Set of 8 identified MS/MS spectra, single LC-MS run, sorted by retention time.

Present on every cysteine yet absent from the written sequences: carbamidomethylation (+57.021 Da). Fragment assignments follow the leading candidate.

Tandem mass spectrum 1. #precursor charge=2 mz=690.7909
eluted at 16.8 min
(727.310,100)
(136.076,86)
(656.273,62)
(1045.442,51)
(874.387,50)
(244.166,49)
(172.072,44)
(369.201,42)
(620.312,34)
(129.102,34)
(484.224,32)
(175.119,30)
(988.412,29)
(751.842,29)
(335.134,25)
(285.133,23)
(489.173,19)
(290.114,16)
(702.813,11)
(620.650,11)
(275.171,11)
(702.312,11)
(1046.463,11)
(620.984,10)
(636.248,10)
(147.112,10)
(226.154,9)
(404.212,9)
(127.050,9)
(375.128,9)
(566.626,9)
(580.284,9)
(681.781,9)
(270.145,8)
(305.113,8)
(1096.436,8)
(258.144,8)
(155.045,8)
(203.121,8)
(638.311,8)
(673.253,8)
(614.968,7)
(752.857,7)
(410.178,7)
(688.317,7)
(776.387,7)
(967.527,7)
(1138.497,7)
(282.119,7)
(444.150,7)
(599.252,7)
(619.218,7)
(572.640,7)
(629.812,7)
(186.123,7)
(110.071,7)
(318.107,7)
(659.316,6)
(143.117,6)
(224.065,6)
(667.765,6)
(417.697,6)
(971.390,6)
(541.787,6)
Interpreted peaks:
m/z 175.119: y1 +R
m/z 369.201: y3 +GH
m/z 484.224: y4 +D
m/z 599.252: y5 +D
m/z 656.273: y6 +G
m/z 727.310: y7 +A
m/z 874.387: y8 +F
m/z 988.412: y9 +N
m/z 1045.442: y10 +G
m/z 172.072: b2 +GN
m/z 335.134: b3 +Y
m/z 971.390: y9-NH3
m/z 155.045: b2-NH3
m/z 318.107: b3-NH3
m/z 375.128: b4-NH3
m/z 489.173: b5-NH3
m/z 681.781: precursor-NH3^2
m/z 110.071: Imm-H
m/z 136.076: Imm-Y
Peptide: GNYGNFAGDDGHR isolated at M+1, probability 0.99
Molecular formula: C57H78N20O21
Calculated mass: 1378.5650 Da
Intensity explained: 56%
Bonds covered: 10 of 12
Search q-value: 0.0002
Residues the ladder does not order: G1-N2, G11-H12

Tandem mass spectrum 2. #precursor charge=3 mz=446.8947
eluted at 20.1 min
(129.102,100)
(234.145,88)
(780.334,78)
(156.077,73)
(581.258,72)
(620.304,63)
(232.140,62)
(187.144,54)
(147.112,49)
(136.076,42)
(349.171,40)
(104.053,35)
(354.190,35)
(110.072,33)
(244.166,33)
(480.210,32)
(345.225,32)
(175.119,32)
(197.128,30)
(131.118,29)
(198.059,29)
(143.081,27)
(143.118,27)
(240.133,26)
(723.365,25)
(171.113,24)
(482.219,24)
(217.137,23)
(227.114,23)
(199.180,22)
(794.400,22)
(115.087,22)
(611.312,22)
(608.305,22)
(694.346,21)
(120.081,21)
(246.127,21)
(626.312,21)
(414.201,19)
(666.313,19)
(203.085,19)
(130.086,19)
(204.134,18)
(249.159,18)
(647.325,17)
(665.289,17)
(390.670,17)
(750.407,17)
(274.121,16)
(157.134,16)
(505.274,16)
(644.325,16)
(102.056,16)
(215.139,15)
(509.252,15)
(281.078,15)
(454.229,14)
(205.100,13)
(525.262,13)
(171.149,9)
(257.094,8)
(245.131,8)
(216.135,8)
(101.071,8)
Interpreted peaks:
m/z 147.112: y1 +K
m/z 234.145: y2 +S
m/z 349.171: y3 +D
m/z 480.210: y4 +M
m/z 581.258: y5 +T
m/z 694.346: y6 +L
m/z 644.325: b6
m/z 129.102: y1-H2O
m/z 130.086: y1-NH3
m/z 216.135: y2-H2O
m/z 240.133: b2-H2O
m/z 454.229: b4-H2O
m/z 525.262: b5-H2O
m/z 626.312: b6-H2O
m/z 102.056: a1
m/z 104.053: Imm-M
Peptide: EKVDATLTMDSK isolated at M+1, probability 0.99
Molecular formula: C55H96N14O22S
Calculated mass: 1336.6544 Da
Intensity explained: 31%
Bonds covered: 6 of 11
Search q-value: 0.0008
Residues the ladder does not order: E1-T6

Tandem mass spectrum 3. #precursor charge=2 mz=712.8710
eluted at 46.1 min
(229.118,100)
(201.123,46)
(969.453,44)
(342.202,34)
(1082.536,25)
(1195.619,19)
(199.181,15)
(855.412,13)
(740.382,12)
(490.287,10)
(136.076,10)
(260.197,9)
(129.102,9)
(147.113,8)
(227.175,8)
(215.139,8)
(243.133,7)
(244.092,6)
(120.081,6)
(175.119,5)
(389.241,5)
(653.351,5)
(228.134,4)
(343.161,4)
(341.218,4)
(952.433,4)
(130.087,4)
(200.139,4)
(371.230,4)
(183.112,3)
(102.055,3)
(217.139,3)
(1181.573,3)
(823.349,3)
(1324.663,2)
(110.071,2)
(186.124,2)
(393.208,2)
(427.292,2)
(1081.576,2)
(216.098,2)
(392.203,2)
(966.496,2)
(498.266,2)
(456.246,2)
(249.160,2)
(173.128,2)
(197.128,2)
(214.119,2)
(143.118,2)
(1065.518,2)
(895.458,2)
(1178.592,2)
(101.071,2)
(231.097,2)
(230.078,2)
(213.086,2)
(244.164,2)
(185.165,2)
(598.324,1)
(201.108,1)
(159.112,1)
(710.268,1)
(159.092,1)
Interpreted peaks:
m/z 147.113: y1 +K
m/z 260.197: y2 +L
m/z 389.241: y3 +E
m/z 490.287: y4 +T
m/z 653.351: y5 +Y
m/z 740.382: y6 +S
m/z 855.412: y7 +D
m/z 969.453: y8 +N
m/z 1082.536: y9 +L
m/z 1195.619: y10 +L
m/z 1324.663: y11 +E
m/z 229.118: b2 +VE
m/z 342.202: b3 +L
m/z 129.102: y1-H2O
m/z 130.087: y1-NH3
m/z 371.230: y3-H2O
m/z 952.433: y8-NH3
m/z 1065.518: y9-NH3
m/z 1178.592: y10-NH3
m/z 201.123: a2
m/z 199.181: LL-CO internal
m/z 200.139: LN-CO internal
m/z 213.086: TE-H2O internal
m/z 215.139: EL-CO internal
m/z 227.175: LL internal
m/z 228.134: LN internal
m/z 230.078: ND internal
m/z 231.097: TE internal
m/z 243.133: EL internal
m/z 341.218: LLN internal
m/z 343.161: LND internal
m/z 456.246: LLND internal
m/z 102.055: Imm-E
m/z 136.076: Imm-Y
Peptide: VELLNDSYTELK isolated at M+1, probability 0.99
Molecular formula: C63H102N14O23
Calculated mass: 1422.7242 Da
Intensity explained: 86%
Bonds covered: 11 of 11
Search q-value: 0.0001
Residues the ladder does not order: none

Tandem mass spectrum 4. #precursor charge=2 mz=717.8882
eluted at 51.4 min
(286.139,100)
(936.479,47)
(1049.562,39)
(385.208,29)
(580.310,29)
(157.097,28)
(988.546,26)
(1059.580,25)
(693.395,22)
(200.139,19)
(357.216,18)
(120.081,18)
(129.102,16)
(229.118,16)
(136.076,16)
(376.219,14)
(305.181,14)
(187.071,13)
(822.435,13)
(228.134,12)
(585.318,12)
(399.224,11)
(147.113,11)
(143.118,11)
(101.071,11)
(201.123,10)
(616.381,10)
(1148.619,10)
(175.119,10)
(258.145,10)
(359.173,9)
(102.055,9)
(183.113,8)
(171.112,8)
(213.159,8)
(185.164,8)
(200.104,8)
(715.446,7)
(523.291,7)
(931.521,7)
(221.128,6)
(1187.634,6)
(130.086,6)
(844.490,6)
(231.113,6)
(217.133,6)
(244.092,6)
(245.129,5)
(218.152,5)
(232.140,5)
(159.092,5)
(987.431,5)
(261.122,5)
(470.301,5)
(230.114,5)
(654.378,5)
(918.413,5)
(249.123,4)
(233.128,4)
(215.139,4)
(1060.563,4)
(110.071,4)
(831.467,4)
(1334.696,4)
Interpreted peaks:
m/z 147.113: y1 +K
m/z 218.152: y2 +A
m/z 305.181: y3 +S
m/z 376.219: y4 +A
m/z 523.291: y5 +F
m/z 580.310: y6 +G
m/z 693.395: y7 +L
m/z 822.435: y8 +E
m/z 936.479: y9 +N
m/z 1049.562: y10 +I
m/z 1334.696: y13 +GEV
m/z 157.097: b2 +VG
m/z 286.139: b3 +E
m/z 385.208: b4 +V
m/z 130.086: y1-NH3
m/z 200.139: y2-H2O
m/z 201.123: y2-NH3
m/z 129.102: a2
m/z 258.145: a3
m/z 357.216: a4
m/z 143.118: LG-CO internal
m/z 171.112: LG internal
m/z 185.164: VI-CO internal
m/z 187.071: GE internal
m/z 213.159: VI internal
m/z 228.134: IN internal
m/z 229.118: EV internal
m/z 230.114: ASA internal
m/z 244.092: NE internal
m/z 399.224: GEVI internal
m/z 102.055: Imm-E
m/z 120.081: Imm-F
Peptide: VGEVINELGFASAK isolated at M+1, probability 0.99
Molecular formula: C64H104N16O21
Calculated mass: 1432.7562 Da
Intensity explained: 69%
Bonds covered: 13 of 13
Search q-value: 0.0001
Residues the ladder does not order: none

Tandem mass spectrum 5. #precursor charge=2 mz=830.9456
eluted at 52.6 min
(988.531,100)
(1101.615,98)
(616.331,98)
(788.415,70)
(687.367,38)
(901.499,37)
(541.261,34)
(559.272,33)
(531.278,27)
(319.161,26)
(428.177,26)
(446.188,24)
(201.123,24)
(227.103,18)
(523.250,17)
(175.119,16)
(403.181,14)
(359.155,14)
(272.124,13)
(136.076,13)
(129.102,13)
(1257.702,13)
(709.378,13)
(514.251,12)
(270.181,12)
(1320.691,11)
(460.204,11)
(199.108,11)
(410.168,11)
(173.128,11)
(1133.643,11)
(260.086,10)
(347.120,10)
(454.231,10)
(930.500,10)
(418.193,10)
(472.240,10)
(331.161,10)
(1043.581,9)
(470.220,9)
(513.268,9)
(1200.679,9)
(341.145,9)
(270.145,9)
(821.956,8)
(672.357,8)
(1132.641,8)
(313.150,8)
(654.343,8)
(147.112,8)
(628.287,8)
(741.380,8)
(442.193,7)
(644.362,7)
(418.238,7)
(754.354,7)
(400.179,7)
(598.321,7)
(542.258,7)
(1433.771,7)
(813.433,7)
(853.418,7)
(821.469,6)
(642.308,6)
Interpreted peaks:
m/z 147.112: y1 +K
m/z 319.161: y3 +GD
m/z 616.331: y6 +PTV
m/z 687.367: y7 +A
m/z 788.415: y8 +T
m/z 901.499: y9 +I
m/z 988.531: y10 +S
m/z 1101.615: y11 +L
m/z 1200.679: y12 +V
m/z 1257.702: y13 +G
m/z 201.123: b2 +LS
m/z 403.181: b4 +SD
m/z 460.204: b5 +G
m/z 559.272: b6 +V
m/z 672.357: b7 +L
m/z 129.102: y1-H2O
m/z 598.321: y6-H2O
m/z 270.145: b3-H2O
m/z 442.193: b5-H2O
m/z 541.261: b6-H2O
m/z 654.343: b7-H2O
m/z 741.380: b8-H2O
m/z 173.128: a2
m/z 531.278: a6
m/z 644.362: a7
m/z 199.108: PT internal
m/z 260.086: SDG internal
m/z 270.181: GVL internal
m/z 272.124: DGV internal
m/z 347.120: SSDG internal
m/z 359.155: SDGV internal
Peptide: LSSDGVLSITAPTVGDK isolated at M+1, probability 0.99
Molecular formula: C71H122N18O27
Calculated mass: 1658.8727 Da
Intensity explained: 69%
Bonds covered: 11 of 16
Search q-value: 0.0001
Residues the ladder does not order: L1-S2, S3-D4, P12-V14, G15-D16

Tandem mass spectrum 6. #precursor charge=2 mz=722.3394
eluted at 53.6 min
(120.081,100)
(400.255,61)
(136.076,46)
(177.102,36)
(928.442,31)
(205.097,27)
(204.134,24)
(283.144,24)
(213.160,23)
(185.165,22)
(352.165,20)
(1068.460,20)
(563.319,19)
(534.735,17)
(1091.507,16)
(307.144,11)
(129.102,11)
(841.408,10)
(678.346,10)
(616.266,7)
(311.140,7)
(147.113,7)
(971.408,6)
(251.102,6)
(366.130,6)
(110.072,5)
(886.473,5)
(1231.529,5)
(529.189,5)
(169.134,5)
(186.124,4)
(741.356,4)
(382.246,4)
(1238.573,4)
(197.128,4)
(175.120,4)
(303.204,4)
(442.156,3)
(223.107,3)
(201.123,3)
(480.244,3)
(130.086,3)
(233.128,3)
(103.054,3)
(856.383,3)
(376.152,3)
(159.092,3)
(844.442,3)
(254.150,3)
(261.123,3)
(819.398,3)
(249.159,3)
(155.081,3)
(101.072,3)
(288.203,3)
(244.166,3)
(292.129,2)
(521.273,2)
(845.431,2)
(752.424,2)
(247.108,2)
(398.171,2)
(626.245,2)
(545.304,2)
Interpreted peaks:
m/z 147.113: y1 +K
m/z 204.134: y2 +G
m/z 303.204: y3 +V
m/z 400.255: y4 +P
m/z 563.319: y5 +Y
m/z 678.346: y6 +D
m/z 841.408: y7 +Y
m/z 928.442: y8 +S
m/z 1091.507: y9 +Y
m/z 1238.573: y10 +F
m/z 205.097: b2 +GF
m/z 352.165: b3 +F
m/z 129.102: y1-H2O
m/z 130.086: y1-NH3
m/z 186.124: y2-H2O
m/z 382.246: y4-H2O
m/z 177.102: a2
m/z 169.134: PV-CO internal
m/z 197.128: PV internal
m/z 223.107: YS-CO internal
m/z 233.128: YP-CO internal
m/z 251.102: YS internal
m/z 254.150: PVG internal
m/z 261.123: YP internal
m/z 283.144: FY-CO internal
m/z 311.140: FY internal
m/z 366.130: SYD internal
m/z 376.152: DYP internal
m/z 398.171: FYS internal
m/z 120.081: Imm-F
m/z 136.076: Imm-Y
Peptide: GFFYSYDYPVGK isolated at M+1, probability 0.99
Molecular formula: C72H91N13O19
Calculated mass: 1441.6554 Da
Intensity explained: 73%
Bonds covered: 10 of 11
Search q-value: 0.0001
Residues the ladder does not order: G1-F2

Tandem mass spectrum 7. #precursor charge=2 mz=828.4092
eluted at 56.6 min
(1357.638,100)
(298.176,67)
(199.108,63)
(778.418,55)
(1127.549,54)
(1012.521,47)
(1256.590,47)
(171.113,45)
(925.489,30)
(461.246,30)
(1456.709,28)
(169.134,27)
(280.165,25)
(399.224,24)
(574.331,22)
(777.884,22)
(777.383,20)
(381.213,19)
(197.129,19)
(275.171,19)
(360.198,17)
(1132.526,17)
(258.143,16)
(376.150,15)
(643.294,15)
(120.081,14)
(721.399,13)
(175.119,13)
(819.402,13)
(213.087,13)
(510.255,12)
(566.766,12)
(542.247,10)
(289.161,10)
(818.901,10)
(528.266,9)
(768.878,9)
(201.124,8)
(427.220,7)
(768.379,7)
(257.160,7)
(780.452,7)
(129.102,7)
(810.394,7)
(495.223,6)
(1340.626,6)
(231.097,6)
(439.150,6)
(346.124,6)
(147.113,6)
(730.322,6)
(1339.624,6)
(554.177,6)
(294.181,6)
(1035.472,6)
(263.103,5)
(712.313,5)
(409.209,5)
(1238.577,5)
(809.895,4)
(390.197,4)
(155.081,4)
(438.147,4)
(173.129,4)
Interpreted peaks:
m/z 175.119: y1 +R
m/z 289.161: y2 +N
m/z 360.198: y3 +A
m/z 461.246: y4 +T
m/z 574.331: y5 +L
m/z 721.399: y6 +F
m/z 778.418: y7 +G
m/z 925.489: y8 +F
m/z 1012.521: y9 +S
m/z 1127.549: y10 +D
m/z 1256.590: y11 +E
m/z 1357.638: y12 +T
m/z 1456.709: y13 +V
m/z 777.383: y14^2 +P
m/z 199.108: b2 +TP
m/z 298.176: b3 +V
m/z 399.224: b4 +T
m/z 528.266: b5 +E
m/z 643.294: b6 +D
m/z 730.322: b7 +S
m/z 1238.577: y11-H2O
m/z 1339.624: y12-H2O
m/z 768.379: y14-H2O^2
m/z 280.165: b3-H2O
m/z 381.213: b4-H2O
m/z 510.255: b5-H2O
m/z 712.313: b7-H2O
m/z 171.113: a2
m/z 818.901: precursor-H2O^2
m/z 169.134: PV-CO internal
m/z 173.129: VT-CO internal
m/z 197.129: PV internal
m/z 201.124: VT internal
m/z 213.087: TE-H2O internal
m/z 231.097: TE internal
m/z 346.124: TED internal
m/z 427.220: PVTE internal
m/z 542.247: PVTED internal
m/z 120.081: Imm-F
m/z 768.878: y14-H2O^2+i
m/z 777.884: y14^2+i
m/z 819.402: precursor-H2O^2+i
m/z 1340.626: y12-H2O+i
Peptide: TPVTEDSFGFLTANR isolated at M+1, probability 0.99
Molecular formula: C73H111N19O25
Calculated mass: 1653.7999 Da
Intensity explained: 85%
Bonds covered: 14 of 14
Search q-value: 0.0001
Residues the ladder does not order: none

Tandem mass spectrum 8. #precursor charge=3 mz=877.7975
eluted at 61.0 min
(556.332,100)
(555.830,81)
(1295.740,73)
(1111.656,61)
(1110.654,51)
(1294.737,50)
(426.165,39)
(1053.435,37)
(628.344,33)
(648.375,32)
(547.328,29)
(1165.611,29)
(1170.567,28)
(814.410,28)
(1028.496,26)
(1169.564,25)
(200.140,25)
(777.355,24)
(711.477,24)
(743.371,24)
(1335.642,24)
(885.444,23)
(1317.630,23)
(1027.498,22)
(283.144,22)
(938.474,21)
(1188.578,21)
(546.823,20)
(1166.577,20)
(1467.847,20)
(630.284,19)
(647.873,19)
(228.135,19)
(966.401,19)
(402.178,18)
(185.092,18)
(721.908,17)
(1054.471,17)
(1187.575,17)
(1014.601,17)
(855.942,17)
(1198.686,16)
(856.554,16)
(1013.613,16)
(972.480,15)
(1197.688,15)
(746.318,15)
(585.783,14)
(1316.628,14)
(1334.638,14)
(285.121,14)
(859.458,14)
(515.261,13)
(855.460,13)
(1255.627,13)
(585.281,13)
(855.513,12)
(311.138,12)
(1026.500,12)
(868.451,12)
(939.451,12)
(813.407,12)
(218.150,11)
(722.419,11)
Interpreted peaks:
m/z 218.150: y2 +AK
m/z 711.477: y7
m/z 1110.654: y12
m/z 555.830: y12^2
m/z 1197.688: y13 +S
m/z 1294.737: y14 +P
m/z 647.873: y14^2
m/z 402.178: b3 +YTH
m/z 515.261: b4 +I
m/z 630.284: b5 +D
m/z 743.371: b6 +I
m/z 814.410: b7 +A
m/z 885.444: b8 +A
m/z 972.480: b9 +S
m/z 1187.575: b12 +GGT
m/z 1334.638: b13 +F
m/z 200.140: y2-H2O
m/z 546.823: y12-H2O^2
m/z 1169.564: b12-H2O
m/z 585.281: b12-H2O^2
m/z 1316.628: b13-H2O
m/z 547.328: y12-H2O^2+i
m/z 556.332: y12^2+i
m/z 585.783: b12-H2O^2+i
m/z 648.375: y14^2+i
m/z 1111.656: y12+i
m/z 1170.567: b12-H2O+i
m/z 1188.578: b12+i
m/z 1198.686: y13+i
m/z 1295.740: y14+i
m/z 1317.630: b13-H2O+i
m/z 1335.642: b13+i
Peptide: YTHIDIAASGGTFPSPGTGSPVLALAK isolated at M+3, probability 0.99
Molecular formula: C119H186N30O37
Calculated mass: 2627.3595 Da
Intensity explained: 61%
Bonds covered: 13 of 26
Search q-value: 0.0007
Residues the ladder does not order: Y1-H3, G10-T12, P16-S20, P21-L25, A26-K27

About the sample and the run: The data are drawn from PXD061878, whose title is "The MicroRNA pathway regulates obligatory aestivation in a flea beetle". organism=Psylliodes chrysocephalus. Proteins were cut into peptides with trypsin. Note that the data were acquired on Q Exactive with HCD fragmentation.